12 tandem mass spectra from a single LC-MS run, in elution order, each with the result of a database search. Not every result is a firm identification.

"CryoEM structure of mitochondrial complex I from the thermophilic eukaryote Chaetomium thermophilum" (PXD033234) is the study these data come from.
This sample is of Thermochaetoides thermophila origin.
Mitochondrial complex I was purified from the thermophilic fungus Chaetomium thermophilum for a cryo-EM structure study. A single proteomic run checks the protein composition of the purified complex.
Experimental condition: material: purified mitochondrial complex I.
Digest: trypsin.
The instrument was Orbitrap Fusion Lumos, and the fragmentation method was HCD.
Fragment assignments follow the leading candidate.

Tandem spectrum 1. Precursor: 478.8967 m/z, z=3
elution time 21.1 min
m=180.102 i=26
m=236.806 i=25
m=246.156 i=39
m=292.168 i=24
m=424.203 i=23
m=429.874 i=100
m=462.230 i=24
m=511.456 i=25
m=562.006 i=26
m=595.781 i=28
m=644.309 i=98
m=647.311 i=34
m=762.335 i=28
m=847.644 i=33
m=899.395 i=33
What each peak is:
m/z 246.156: y2 +AR
m/z 462.230: y4 +SE
m/z 647.311: y6 +GQ
m/z 762.335: y7 +N(+0.98)
m/z 899.395: y8 +H
m/z 595.781: y10 2+ +YK
m/z 644.309: y11 2+ +P
m/z 429.874: y11 3+
Proposed peptide: FPYKHN(+0.98)GQSEAR (0.99)
Intensity explained: 68%

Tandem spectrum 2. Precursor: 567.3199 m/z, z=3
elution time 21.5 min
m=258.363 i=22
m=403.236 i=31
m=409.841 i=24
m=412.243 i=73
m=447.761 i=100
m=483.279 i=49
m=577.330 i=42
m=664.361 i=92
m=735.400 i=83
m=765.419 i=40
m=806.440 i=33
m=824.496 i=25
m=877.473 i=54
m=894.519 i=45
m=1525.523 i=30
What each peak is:
m/z 577.330: y6
m/z 664.361: y7 +S
m/z 735.400: y8 +A
m/z 806.440: y9 +A
m/z 877.473: y10 +A
m/z 765.419: y16 2+
m/z 412.243: b8 2+
m/z 894.519: b9 +A
m/z 447.761: b9 2+
m/z 483.279: b10 2+ +A
m/z 403.236: b8-H2O 2+
Proposed peptide: AVVRPATQAAASSASKGK (0.90)
Intensity explained: 86%

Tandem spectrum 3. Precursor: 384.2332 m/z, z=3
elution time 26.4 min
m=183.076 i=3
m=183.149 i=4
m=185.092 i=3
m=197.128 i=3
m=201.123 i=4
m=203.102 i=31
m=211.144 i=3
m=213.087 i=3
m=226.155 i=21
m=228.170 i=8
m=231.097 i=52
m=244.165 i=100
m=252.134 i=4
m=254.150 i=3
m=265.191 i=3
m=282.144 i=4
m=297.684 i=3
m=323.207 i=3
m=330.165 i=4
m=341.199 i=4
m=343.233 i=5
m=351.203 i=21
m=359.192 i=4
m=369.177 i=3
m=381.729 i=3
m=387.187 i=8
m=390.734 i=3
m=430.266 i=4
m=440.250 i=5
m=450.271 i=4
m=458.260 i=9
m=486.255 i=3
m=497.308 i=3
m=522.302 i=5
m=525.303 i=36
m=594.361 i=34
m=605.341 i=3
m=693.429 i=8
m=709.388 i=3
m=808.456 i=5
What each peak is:
m/z 244.165: y2 +PK
m/z 343.233: y3 +V
m/z 497.308: y5 +T(-18.01)A
m/z 594.361: y6 +P
m/z 297.684: y6 2+
m/z 693.429: y7 +V
m/z 228.170: b2 +VK
m/z 458.260: b4 +TE
m/z 808.456: b8
m/z 226.155: y2-H2O
m/z 211.144: b2-NH3
m/z 440.250: b4-H2O
m/z 430.266: a4
m/z 197.128: int. VP
m/z 203.102: int. TE-CO
m/z 213.087: int. TE-H2O
m/z 231.097: int. TE
m/z 252.134: int. PT(-18.01)A
m/z 254.150: int. T(-18.01)AV
m/z 330.165: int. TEV
m/z 351.203: int. VPT(-18.01)A
m/z 359.192: int. KTE
Proposed peptide: VKTEVPT(-18.01)AVPK (0.85)
Intensity explained: 77%

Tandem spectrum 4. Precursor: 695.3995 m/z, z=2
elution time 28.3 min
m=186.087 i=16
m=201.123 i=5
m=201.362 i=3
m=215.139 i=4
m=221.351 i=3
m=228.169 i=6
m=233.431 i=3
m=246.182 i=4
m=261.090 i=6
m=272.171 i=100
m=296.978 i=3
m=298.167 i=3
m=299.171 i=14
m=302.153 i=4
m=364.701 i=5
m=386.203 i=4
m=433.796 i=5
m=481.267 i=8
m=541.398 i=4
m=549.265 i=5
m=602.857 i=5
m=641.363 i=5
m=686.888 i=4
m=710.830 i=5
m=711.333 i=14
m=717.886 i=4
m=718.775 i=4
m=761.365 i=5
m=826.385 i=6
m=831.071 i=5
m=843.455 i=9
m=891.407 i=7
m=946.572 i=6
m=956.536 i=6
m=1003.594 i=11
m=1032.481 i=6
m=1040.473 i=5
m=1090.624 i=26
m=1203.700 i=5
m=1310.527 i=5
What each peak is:
m/z 946.572: y8
m/z 1003.594: y9 +G
m/z 1090.624: y10 +S
m/z 1203.700: y11 +L
m/z 186.087: b2 +NA
m/z 299.171: b3 +L
m/z 386.203: b4 +S
Proposed peptide: NALSGPFGEKLKK as its M+1 isotope (0.80)

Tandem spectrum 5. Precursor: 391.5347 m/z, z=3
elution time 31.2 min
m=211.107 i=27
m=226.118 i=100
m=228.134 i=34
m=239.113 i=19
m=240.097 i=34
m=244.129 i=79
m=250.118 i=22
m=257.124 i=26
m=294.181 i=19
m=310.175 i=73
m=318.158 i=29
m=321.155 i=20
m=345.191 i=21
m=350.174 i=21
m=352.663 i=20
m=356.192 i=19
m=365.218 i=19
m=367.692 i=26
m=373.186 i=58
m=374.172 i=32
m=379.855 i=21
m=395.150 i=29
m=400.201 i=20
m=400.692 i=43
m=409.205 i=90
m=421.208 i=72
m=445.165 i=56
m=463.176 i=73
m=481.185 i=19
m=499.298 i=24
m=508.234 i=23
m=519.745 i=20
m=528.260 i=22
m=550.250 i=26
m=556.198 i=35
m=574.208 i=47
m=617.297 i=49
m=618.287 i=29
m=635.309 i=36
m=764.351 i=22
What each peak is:
m/z 310.175: y2 +YK
m/z 463.176: y3 +E(+23.96)
m/z 352.663: y5 2+ +LQ
m/z 409.205: y6 2+ +I
m/z 228.134: b2 +VQ
m/z 356.192: b3 +Q
m/z 445.165: y3-H2O
m/z 574.208: y4-NH3
m/z 400.201: y6-H2O 2+
m/z 400.692: y6-NH3 2+
m/z 528.260: y8-H2O 2+
m/z 211.107: b2-NH3
m/z 395.150: int. LQE(+23.96)
m/z 508.234: int. ILQE(+23.96)
Proposed peptide: VQQILQEYK and an aluminium ion in place of three protons (+23.958 Da), position not fixed by the fragments (0.90)

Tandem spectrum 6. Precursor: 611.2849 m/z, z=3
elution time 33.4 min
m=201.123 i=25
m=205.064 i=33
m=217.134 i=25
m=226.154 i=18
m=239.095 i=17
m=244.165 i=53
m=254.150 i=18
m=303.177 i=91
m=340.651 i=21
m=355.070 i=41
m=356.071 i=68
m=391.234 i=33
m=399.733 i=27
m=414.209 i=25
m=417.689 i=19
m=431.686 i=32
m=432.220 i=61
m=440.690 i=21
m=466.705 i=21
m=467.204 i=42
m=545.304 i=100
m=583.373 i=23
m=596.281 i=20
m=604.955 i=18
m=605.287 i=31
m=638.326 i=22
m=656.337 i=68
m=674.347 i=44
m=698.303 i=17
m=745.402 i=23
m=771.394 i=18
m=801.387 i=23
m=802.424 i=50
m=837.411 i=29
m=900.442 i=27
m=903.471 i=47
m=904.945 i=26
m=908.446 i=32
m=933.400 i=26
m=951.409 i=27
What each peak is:
m/z 303.177: y2 +QR
m/z 432.220: y3 +E
m/z 545.304: y4 +L
m/z 698.303: y5 +E(+23.96)
m/z 466.705: y7 2+ +AY
m/z 771.394: b7
m/z 900.442: b8 +E
m/z 414.209: y3-H2O
m/z 340.651: y5-H2O 2+
Proposed peptide: ETARLEAEAYELEQR with an aluminium ion in place of three protons (+23.958 Da); the site is not settled (0.90)

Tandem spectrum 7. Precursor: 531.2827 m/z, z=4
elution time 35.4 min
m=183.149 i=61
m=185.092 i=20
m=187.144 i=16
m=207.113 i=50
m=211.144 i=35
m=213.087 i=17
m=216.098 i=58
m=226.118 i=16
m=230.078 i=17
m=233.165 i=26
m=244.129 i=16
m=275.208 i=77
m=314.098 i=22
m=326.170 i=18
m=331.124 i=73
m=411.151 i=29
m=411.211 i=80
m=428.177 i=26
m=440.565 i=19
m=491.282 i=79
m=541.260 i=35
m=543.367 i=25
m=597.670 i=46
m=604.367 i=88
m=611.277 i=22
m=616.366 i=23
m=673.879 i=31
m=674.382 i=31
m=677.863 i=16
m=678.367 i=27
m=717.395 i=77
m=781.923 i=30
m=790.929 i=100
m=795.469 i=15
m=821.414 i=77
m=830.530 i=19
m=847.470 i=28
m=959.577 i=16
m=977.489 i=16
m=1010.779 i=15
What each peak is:
m/z 275.208: y2 +KK
m/z 491.282: y4 +TD
m/z 604.367: y5 +I
m/z 830.530: y7 +IL
m/z 959.577: y8 +E
m/z 616.366: y11 2+ +GSK
m/z 673.879: y12 2+ +D
m/z 717.395: y13 2+ +S
m/z 790.929: y14 2+ +F
m/z 847.470: y15 2+ +I
m/z 597.670: y16 3+ +P
m/z 216.098: b2 +TN
m/z 331.124: b3 +D
m/z 428.177: b4 +P
m/z 541.260: b5 +I
m/z 781.923: y14-H2O 2+
m/z 314.098: b3-NH3
m/z 411.151: b4-NH3
m/z 183.149: int. PI-CO
m/z 185.092: int. DP-CO
m/z 211.144: int. PI
m/z 213.087: int. DP
m/z 230.078: int. ND
m/z 244.129: int. DK
m/z 326.170: int. DPI
m/z 674.382: y12 2+ iso1
Proposed peptide: TNDPIFSDGSKEILITDKK as its M+1 isotope (0.99)
Intensity explained: 72%

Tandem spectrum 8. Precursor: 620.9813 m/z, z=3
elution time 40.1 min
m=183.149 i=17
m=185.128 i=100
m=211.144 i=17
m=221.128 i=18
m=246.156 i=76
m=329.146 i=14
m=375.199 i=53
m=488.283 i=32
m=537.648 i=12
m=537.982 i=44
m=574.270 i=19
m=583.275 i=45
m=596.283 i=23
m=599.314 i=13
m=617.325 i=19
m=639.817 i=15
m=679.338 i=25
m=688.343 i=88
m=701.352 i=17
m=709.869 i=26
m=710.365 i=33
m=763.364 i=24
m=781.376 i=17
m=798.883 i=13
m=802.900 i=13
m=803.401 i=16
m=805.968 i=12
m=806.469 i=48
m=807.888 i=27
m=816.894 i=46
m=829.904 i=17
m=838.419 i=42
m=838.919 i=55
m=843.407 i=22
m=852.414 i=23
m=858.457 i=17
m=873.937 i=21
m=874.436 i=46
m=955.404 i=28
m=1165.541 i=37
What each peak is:
m/z 246.156: y2 +AR
m/z 375.199: y3 +E
m/z 488.283: y4 +I
m/z 617.325: y5 +E
m/z 185.128: b2 +IA
m/z 599.314: y5-H2O
m/z 596.283: y10-H2O 2+
m/z 701.352: y12-H2O 2+
m/z 829.904: y15-H2O 2+
m/z 183.149: int. PL-CO
m/z 211.144: int. PL
m/z 329.146: int. AAGE
Proposed peptide: IAAGEPLPLTQEEIEAR, carrying an aluminium ion in place of three protons (+23.958 Da) at an undetermined site (0.90)

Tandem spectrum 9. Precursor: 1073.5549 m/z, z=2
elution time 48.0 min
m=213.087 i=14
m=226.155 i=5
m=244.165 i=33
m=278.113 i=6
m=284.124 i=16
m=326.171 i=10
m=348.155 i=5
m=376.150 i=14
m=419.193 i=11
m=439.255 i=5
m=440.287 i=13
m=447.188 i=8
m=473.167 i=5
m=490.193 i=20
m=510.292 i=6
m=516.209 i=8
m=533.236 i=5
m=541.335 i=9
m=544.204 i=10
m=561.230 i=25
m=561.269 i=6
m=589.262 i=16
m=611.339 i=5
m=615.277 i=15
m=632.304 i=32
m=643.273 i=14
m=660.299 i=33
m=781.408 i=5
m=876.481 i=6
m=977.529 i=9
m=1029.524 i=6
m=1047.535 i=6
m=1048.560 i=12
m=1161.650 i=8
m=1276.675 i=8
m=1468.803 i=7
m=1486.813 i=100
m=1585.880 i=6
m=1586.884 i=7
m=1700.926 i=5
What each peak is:
m/z 244.165: y2 +PK
m/z 440.287: y4 +PV
m/z 541.335: y5 +T
m/z 876.481: y8 +STF
m/z 977.529: y9 +T
m/z 1048.560: y10 +A
m/z 1161.650: y11 +I
m/z 1276.675: y12 +D
m/z 1486.813: y14 +PI
m/z 1585.880: y15 +V
m/z 284.124: b3 +APD
m/z 447.188: b4 +Y
m/z 561.230: b5 +N
m/z 660.299: b6 +V
m/z 226.155: y2-H2O
m/z 1468.803: y14-H2O
m/z 1029.524: y19-NH3 2+
m/z 544.204: b5-NH3
m/z 643.273: b6-NH3
m/z 419.193: a4
m/z 533.236: a5
m/z 632.304: a6
m/z 213.087: int. PD
m/z 278.113: int. YN
m/z 326.171: int. PID
m/z 376.150: int. PDY
m/z 439.255: int. PIDI
m/z 490.193: int. PDYN
m/z 510.292: int. PIDIA
m/z 589.262: int. PDYNV
m/z 611.339: int. PIDIAT
m/z 1586.884: y15 iso1
Proposed peptide: APDYNVPIDIATSTFTPVPK (0.99)
Intensity explained: 90%

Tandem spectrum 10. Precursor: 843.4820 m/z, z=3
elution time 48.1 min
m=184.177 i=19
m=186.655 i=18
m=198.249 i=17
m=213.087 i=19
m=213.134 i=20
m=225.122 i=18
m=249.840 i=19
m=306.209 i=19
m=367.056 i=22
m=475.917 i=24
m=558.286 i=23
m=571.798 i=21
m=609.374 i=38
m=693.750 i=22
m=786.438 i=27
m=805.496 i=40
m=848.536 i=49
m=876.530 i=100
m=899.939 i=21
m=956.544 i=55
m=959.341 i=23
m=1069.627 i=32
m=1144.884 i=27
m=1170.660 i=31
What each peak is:
m/z 786.438: y6
m/z 956.544: y8 +GI
m/z 1069.627: y9 +L
m/z 609.374: b5
m/z 805.496: b7 +PV
m/z 876.530: b8 +A
m/z 848.536: a8
Proposed peptide: IRLPEPVAPGAQQTLGISYYLLK as its M+1 isotope (0.90)
Intensity explained: 49%

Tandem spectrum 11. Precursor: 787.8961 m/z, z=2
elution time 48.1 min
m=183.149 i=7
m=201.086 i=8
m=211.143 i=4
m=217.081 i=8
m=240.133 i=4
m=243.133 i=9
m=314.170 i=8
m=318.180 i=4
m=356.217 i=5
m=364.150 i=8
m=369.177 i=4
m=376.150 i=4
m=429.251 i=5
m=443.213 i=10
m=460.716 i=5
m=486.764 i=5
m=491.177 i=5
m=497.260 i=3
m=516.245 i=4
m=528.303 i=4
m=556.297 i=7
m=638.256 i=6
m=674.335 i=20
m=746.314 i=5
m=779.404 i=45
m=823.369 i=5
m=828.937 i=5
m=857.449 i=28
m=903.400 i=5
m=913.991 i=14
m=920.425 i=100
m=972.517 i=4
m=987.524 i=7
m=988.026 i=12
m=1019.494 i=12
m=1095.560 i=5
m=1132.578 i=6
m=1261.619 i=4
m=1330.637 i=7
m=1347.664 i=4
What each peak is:
m/z 823.369: y6
m/z 920.425: y7 +P
m/z 460.716: y7 2+
m/z 1019.494: y8 +V
m/z 1132.578: y9 +L
m/z 1261.619: y10 +E
m/z 201.086: b2 +AE
m/z 314.170: b3 +L
m/z 443.213: b4 +E
m/z 556.297: b5 +L
m/z 638.256: y4-NH3
m/z 903.400: y7-NH3
m/z 528.303: a5
m/z 243.133: int. EL
m/z 356.217: int. LEL
m/z 746.314: int. PPAW(+31.99)FD
Proposed peptide: AELELVPPAW(+31.99)FDR (0.85)
Intensity explained: 48%

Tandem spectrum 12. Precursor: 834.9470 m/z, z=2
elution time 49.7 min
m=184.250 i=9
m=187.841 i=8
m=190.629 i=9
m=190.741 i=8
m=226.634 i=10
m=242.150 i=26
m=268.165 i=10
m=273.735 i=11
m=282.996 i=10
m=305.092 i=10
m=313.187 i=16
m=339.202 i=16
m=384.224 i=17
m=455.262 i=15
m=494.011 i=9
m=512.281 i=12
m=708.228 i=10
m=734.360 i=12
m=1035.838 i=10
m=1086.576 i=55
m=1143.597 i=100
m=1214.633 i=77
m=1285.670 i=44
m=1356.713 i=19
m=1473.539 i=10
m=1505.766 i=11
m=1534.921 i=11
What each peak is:
m/z 734.360: y5
m/z 1086.576: y9
m/z 1143.597: y10 +G
m/z 1214.633: y11 +A
m/z 1285.670: y12 +A
m/z 1356.713: y13 +A
m/z 242.150: b3 +GLA
m/z 313.187: b4 +A
m/z 384.224: b5 +A
m/z 455.262: b6 +A
Proposed peptide: GLAAAAAGPAALWLMER (0.90)
Intensity explained: 69%